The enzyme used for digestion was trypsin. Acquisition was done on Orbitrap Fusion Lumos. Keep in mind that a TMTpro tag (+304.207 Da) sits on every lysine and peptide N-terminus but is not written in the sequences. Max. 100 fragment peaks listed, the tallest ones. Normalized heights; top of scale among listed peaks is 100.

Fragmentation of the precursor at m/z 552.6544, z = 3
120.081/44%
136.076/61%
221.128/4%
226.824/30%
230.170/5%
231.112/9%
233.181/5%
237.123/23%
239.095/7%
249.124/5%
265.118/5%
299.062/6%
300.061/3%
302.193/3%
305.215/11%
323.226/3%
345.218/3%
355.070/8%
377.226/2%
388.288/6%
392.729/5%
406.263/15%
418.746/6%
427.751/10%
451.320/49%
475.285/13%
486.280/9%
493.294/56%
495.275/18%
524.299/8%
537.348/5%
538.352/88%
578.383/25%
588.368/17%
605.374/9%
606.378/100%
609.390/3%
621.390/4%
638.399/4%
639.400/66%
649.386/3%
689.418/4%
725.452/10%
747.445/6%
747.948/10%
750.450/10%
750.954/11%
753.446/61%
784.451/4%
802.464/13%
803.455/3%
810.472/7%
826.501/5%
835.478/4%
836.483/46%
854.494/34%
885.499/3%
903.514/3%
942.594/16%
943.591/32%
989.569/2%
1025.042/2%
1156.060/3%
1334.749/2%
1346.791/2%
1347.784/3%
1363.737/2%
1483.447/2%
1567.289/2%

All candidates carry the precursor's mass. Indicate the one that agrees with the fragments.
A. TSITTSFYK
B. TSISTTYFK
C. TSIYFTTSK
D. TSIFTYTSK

Pick D, TSIFTYTSK. A count of matched b and y ions gives 4 for A, 4 for B, 6 for C and 10 for D.

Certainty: 99%
Fragment ions:
| m/z | ion |
|---|---|
| 451.320 | y1 |
| 538.352 | y2 |
| 639.400 | y3 |
| 802.464 | y4 |
| 903.514 | y5 |
| 406.263 | b1 |
| 493.294 | b2 |
| 606.378 | b3 |
| 753.446 | b4 |
| 854.494 | b5 |
| 621.390 | y3-18 |
| 784.451 | y4-18 |
| 392.729 | y4-18^2+ |
| 885.499 | y5-18 |
| 475.285 | b2-18 |
| 588.368 | b3-18 |
| 836.483 | b5-18 |
| 578.383 | a3 |
| 725.452 | a4 |
| 826.501 | a5 |
| 221.128 | int FT-28 |
| 231.112 | int FT-18 |
| 237.123 | int TY-28 |
| 249.124 | int FT |
| 265.118 | int TY |
| 120.081 | imm(F) |
| 136.076 | imm(Y) |
| 305.215 | intact tag |